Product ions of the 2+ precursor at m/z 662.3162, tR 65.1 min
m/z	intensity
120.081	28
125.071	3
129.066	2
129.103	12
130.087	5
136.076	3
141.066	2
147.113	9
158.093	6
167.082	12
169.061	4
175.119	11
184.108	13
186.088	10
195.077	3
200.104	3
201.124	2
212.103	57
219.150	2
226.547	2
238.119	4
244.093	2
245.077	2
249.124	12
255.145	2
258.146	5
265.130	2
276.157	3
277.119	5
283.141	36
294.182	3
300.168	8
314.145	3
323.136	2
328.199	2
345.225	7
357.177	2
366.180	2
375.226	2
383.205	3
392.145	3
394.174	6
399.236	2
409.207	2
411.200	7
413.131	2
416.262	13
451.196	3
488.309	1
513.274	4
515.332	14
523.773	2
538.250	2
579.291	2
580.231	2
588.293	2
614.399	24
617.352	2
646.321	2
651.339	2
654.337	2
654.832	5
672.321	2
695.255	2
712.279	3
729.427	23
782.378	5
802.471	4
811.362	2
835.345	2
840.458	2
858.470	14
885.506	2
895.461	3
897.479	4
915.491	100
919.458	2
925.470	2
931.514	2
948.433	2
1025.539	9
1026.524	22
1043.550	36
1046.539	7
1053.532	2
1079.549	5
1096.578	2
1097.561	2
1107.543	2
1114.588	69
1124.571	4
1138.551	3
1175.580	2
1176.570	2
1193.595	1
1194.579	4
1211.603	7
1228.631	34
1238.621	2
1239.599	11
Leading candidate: GQNEIMLEDFK - 0.90
Error: +0.1 ppm | Intensity explained: 12% | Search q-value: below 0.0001 | Source protein: CRISPR-associated protein, Cmr4 family (Ferpe_1534, H9UDK9) | Location: 146-156 | Termini: one end was not made by the enzyme
Labelled peaks: 120.081 is immonium F; 129.103 is y1-H2O; 130.087 is y1-NH3; 147.113 is y1; 158.093 is a2; 169.061 is b2-NH3; 186.088 is b2; 294.182 is y2; 409.207 is y3; 538.250 is y4; 651.339 is y5; 782.378 is y6; 895.461 is y7; 1138.551 is y9

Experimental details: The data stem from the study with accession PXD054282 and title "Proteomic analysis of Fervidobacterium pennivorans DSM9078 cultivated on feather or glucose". The sample was taken from Fervidobacterium pennivorans DSM 9078. Sample details: strain: DSM 9078; genome: CP003260. Proteins were subjected to digestion with trypsin. Data acquired on Orbitrap Exploris 480.